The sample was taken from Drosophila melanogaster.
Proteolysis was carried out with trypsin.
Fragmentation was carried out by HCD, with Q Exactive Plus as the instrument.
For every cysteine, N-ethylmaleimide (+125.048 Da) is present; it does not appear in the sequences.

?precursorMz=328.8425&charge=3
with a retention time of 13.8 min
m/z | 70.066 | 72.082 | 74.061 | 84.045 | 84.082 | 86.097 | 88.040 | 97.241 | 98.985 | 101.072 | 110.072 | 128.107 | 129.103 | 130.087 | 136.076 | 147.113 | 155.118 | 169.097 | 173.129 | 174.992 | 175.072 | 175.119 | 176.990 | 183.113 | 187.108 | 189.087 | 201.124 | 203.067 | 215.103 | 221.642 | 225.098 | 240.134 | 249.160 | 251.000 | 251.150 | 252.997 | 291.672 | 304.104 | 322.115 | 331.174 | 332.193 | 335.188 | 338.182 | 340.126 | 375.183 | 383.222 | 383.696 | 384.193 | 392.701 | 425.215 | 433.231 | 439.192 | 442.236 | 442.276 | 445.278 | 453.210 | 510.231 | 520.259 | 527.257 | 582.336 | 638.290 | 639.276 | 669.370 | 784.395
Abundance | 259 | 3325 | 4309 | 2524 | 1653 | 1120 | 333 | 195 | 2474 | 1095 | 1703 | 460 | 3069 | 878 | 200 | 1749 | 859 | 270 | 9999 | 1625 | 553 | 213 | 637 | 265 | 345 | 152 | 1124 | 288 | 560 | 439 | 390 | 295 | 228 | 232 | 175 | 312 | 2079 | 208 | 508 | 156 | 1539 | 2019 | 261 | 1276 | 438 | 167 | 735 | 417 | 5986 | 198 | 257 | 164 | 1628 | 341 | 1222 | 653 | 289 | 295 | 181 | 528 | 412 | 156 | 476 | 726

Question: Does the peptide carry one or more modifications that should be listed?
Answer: Modifications to report: none.

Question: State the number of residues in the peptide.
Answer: It has 9 residues.

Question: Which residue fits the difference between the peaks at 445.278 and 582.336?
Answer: The difference is 137.058, which corresponds to histidine (H), residue mass 137.059.

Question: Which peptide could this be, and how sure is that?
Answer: TVDSHLGQK
Probability: 99%
Next best: none in contention

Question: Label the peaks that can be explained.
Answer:
m/z 72.082: imm(V)
m/z 74.061: y1^2
m/z 84.045: imm(Q-NH3)
m/z 84.082: imm(K-NH3)
m/z 86.097: imm(L/I)
m/z 88.040: imm(D)
m/z 101.072: imm(Q)
m/z 110.072: imm(H)
m/z 129.103: y1-H2O
m/z 130.087: y1-NH3
m/z 147.113: y1
m/z 173.129: a2
m/z 175.072: DS-CO internal
m/z 183.113: b2-H2O
m/z 187.108: VD-CO internal
m/z 201.124: b2
m/z 203.067: DS internal
m/z 215.103: VD internal
m/z 225.098: SH internal
m/z 251.150: HL internal
m/z 291.672: y5^2
m/z 322.115: DSH-H2O internal
m/z 332.193: y3
m/z 335.188: y6^2
m/z 338.182: SHL internal
m/z 340.126: DSH internal
m/z 383.696: y7-H2O^2
m/z 384.193: y7-NH3^2
m/z 392.701: y7^2
m/z 433.231: y8-H2O^2
m/z 439.192: VDSH internal
m/z 442.236: y8^2
m/z 445.278: y4
m/z 453.210: DSHL internal
m/z 582.336: y5
m/z 669.370: y6
m/z 784.395: y7

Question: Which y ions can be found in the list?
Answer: y1, y3, y4, y5, y6, y7 and y8.

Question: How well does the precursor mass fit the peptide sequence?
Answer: +2.1 ppm, based on a calculated m/z of 328.8418.

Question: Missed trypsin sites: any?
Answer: Count: 0.